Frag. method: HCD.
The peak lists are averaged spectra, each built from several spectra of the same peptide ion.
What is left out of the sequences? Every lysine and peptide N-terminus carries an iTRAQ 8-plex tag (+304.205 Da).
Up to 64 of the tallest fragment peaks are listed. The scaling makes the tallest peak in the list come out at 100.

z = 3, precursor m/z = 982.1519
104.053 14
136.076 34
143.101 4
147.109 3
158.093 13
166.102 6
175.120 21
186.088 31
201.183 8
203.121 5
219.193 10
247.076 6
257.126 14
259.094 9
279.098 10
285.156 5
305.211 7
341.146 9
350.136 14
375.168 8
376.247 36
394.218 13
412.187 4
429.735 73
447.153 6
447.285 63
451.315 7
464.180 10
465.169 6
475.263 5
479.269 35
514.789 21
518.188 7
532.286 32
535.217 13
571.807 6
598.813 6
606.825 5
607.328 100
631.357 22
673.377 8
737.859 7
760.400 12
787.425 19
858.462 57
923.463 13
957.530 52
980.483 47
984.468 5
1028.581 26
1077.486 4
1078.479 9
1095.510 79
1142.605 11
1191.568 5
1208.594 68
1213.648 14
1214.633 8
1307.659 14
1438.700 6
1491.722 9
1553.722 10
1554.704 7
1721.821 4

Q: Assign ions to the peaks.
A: 447.29 = b2+, 858.46 = b6+, 957.53 = b7+, 980.48 = y10+, 376.25 = b1+, 136.08 = immonium Y, 532.29 = y6+, 186.09 = internal NA, 1028.58 = b8+, 631.36 = y7+, 175.12 = y1+, 787.43 = b5+, 257.13 = internal ANA, 1213.65 = b10+, 350.14 = internal AYD, 104.05 = immonium M, 923.46 = y9+, 158.09 = y1-NH3+, 760.40 = y8+, 1142.61 = b9+, 464.18 = internal NAYD, 279.10 = internal YD, 1491.72 = b12+, 341.15 = internal PEN, 673.38 = b4+, 1214.63 = b10+ isotope, 305.21 = whole tag, 285.16 = internal NAV, 475.26 = y5+, 1077.49 = y11-NH3+, 412.19 = internal APEN

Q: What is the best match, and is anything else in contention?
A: AAPENAVANAYDM[Oxidation]VINGYEVGGGSVR
Assignment confidence: near certain, 99%

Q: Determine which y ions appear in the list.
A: y1, y5, y6, y7, y8, y9 and y10.

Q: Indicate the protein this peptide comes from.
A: Aspartate--tRNA ligase (aspS, P21889), residues 464 to 489.